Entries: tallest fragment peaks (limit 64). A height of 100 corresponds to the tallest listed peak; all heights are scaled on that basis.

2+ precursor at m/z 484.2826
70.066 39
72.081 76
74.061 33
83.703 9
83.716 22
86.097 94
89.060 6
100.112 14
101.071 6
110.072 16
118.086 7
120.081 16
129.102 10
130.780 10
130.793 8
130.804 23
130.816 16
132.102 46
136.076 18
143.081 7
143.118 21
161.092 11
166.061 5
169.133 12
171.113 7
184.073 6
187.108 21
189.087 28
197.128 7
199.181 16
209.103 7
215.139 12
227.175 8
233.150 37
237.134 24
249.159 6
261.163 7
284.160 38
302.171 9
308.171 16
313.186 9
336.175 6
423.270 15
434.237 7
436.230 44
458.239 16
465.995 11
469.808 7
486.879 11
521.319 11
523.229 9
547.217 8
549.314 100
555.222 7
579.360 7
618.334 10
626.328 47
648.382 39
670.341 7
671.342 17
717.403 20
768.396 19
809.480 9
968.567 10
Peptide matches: {"VHAQIVSTL": "99%"}
Chemical formula: C43H74N12O13
Error: +0.8 ppm
Bond coverage: 7 of 8
From protein: Vacuolar fusion protein MON1 homolog B (MON1B, Q7L1V2)
Position in protein: 193-201
Measured neutral mass: 966.551 Da
Order taken from the database: V1-H2
Annotated peaks: 132.102 -> y1, 233.150 -> y2, 237.134 -> b2, 308.171 -> b3, 436.230 -> b4, 549.314 -> b5, 648.382 -> b6, 215.139 -> y2-H2O, 302.171 -> y3-H2O, 717.403 -> b7-H2O, 521.319 -> a5, 161.092 -> ST-CO internal, 187.108 -> VS internal, 189.087 -> ST internal, 209.103 -> HA internal, 313.186 -> AQI internal, 72.081 -> imm V, 74.061 -> imm T, 86.097 -> imm L/I, 101.071 -> imm Q, 110.072 -> imm H

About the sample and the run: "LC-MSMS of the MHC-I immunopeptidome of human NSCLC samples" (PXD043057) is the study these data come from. Species of origin: Homo sapiens. Experimental condition: material: lung tumor tissue; clinical group: non-small cell lung carcinoma; extract: MHC class I immunoprecipitation (W6/32), eluted peptides. The samples were not digested with a protease. MS instrument: orbitrap.